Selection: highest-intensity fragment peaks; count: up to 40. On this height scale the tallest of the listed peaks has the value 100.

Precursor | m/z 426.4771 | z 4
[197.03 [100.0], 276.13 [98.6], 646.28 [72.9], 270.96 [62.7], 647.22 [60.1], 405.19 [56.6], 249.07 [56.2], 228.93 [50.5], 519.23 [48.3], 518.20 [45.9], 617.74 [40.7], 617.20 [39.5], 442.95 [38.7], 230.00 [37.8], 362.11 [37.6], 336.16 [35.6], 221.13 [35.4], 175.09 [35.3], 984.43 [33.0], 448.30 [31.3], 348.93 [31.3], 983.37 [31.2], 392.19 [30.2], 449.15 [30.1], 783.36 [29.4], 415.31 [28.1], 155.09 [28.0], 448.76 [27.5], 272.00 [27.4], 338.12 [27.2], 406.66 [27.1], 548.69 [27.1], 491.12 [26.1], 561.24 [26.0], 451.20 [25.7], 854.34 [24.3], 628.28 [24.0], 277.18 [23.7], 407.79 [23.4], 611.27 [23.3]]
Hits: {"ELVQHLEAHQIETR": 0.99}
Theoretical neutral mass: 1701.8798 Da | Mass error: -0.3 ppm | Intensity explained: 33% | Bonds covered: 10 of 13 | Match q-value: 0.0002 | Protein: DegT/DnrJ/EryC1/StrS aminotransferase (Tery_2261, Q112T5) | Precursor neutral mass: 1701.879 Da
Assigned peaks:
[197.03 [100.0] ?, 276.13 [98.6] y2, 646.28 [72.9] y5, 270.96 [62.7] ?, 647.22 [60.1] ?, 405.19 [56.6] y3, 249.07 [56.2] ?, 228.93 [50.5] ?, 519.23 [48.3] ?, 518.20 [45.9] y4, 617.74 [40.7] y10 2+, 617.20 [39.5] ?, 442.95 [38.7] ?, 230.00 [37.8] ?, 362.11 [37.6] ?, 336.16 [35.6] ?, 221.13 [35.4] ?, 175.09 [35.3] y1, 984.43 [33.0] ?, 448.30 [31.3] ?, 348.93 [31.3] ?, 983.37 [31.2] y8, 392.19 [30.2] y6 2+, 449.15 [30.1] ?, 783.36 [29.4] y6, 415.31 [28.1] ?, 155.09 [28.0] ?, 448.76 [27.5] ?, 272.00 [27.4] ?, 338.12 [27.2] ?, 406.66 [27.1] ?, 548.69 [27.1] y9 2+, 491.12 [26.1] ?, 561.24 [26.0] ?, 451.20 [25.7] ?, 854.34 [24.3] y7, 628.28 [24.0] y5-H2O, 277.18 [23.7] ?, 407.79 [23.4] ?, 611.27 [23.3] ?]

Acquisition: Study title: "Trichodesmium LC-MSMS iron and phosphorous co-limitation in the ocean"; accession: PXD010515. Origin (species): Trichodesmium erythraeum IMS101. Experimental condition: strain: IMS101. The proteins had been digested by trypsin. What were the spectra measured on? Orbitrap Fusion. Low-resolution MS/MS; allow 0.5 m/z on fragment masses.